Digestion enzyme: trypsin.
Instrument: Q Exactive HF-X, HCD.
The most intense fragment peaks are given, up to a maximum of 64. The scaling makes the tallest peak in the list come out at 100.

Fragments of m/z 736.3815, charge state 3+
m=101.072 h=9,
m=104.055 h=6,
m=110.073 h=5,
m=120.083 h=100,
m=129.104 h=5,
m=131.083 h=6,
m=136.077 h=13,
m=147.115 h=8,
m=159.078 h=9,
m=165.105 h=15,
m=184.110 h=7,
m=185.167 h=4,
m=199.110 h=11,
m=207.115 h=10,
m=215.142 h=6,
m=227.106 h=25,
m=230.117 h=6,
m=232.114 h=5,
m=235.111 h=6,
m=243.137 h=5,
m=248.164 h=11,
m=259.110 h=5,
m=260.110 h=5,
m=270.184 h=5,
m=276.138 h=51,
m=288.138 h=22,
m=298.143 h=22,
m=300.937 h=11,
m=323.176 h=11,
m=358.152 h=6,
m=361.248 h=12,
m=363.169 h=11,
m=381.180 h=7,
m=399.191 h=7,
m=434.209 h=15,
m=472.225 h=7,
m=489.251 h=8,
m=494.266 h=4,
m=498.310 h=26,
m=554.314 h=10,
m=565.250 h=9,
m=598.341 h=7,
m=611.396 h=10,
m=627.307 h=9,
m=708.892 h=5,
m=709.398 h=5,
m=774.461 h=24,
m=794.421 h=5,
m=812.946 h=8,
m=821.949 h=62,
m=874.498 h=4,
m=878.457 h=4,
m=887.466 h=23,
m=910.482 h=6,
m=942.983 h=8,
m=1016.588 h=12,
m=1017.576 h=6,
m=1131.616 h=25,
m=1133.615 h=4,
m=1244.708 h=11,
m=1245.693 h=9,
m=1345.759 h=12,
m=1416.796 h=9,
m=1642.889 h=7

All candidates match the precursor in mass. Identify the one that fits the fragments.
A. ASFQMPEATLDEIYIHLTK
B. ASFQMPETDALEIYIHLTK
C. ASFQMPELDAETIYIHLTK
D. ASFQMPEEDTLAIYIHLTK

Best fit: A
Matched b and y fragment ions: 18 for A, 15 for B, 14 for C and 14 for D.

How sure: 0.99
Matched peaks: 101.072: imm. Q, 104.055: imm. M, 110.073: imm. H, 120.083: imm. F, 129.104: y1-H2O, 131.083: a2, 136.077: imm. Y, 147.115: y1, 159.078: b2, 199.110: PE-CO internal, 207.115: SF-CO internal, 215.142: TL internal, 227.106: PE internal, 232.114: QM-CO internal, 235.111: SF internal, 243.137: EI internal, 248.164: y2, 260.110: QM internal, 276.138: FQ internal, 288.138: b3-H2O, 298.143: PEA internal, 361.248: y3, 363.169: SFQ internal, 399.191: PEAT internal, 434.209: b4, 498.310: y4, 565.250: b5, 611.396: y5, 627.307: PEATLD internal, 708.892: y12 2+, 709.398: y12 2+ M+1, 774.461: y6, 812.946: y14-H2O 2+, 821.949: y14 2+, 878.457: y15-H2O 2+, 887.466: y15 2+, 942.983: y16-NH3 2+, 1016.588: y8, 1131.616: y9, 1244.708: y10, 1345.759: y11, 1416.796: y12, 1642.889: y14